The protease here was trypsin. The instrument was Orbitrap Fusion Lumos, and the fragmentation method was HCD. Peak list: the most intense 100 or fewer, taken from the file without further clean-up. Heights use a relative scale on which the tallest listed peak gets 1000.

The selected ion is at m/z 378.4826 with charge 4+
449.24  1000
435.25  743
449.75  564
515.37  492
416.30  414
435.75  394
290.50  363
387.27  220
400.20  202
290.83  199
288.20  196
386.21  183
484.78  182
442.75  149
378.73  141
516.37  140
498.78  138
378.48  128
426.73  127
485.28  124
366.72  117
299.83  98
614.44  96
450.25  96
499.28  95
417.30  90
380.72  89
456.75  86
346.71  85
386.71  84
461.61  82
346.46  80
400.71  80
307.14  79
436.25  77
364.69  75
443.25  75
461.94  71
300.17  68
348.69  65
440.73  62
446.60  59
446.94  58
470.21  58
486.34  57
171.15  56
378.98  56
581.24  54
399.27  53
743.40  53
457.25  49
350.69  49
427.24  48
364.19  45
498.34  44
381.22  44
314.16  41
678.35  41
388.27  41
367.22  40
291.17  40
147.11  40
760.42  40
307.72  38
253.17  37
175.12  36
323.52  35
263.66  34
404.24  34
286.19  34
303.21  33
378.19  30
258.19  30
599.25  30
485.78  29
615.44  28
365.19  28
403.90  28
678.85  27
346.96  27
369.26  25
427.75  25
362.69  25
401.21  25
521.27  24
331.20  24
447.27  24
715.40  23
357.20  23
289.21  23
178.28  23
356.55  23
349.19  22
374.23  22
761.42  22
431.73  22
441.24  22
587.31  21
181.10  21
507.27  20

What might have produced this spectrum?
GVGRRYAHVVLRK - very high

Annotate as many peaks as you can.
147.11 y1
258.19 y4²⁺
263.66 b5²⁺
286.19 y2-NH3
299.83 b8³⁺
300.17 b8³⁺ iso1
303.21 y2
307.72 y5²⁺
369.26 VLR internal
374.23 precursor-NH3⁴⁺
378.48 precursor⁴⁺
378.73 precursor⁴⁺ iso1
378.98 precursor⁴⁺ iso2
380.72 b7²⁺
381.22 b7²⁺ iso1
399.27 y3-NH3
416.30 y3
417.30 y3 iso1
440.73 b8-NH3²⁺
441.24 b8-NH3²⁺ iso1
449.24 b8²⁺
449.75 b8²⁺ iso1
450.25 b8²⁺ iso2
498.34 y4-NH3
498.78 b9²⁺
499.28 b9²⁺ iso1
515.37 y4
516.37 y4 iso1
614.44 y5
615.44 y5 iso1
743.40 b7-NH3
760.42 b7
761.42 b7 iso1

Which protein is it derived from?
Small ribosomal subunit protein uS13 (RPS18, P62269, Homo sapiens), residues 35 to 47; number of other genes with the same peptide: 2.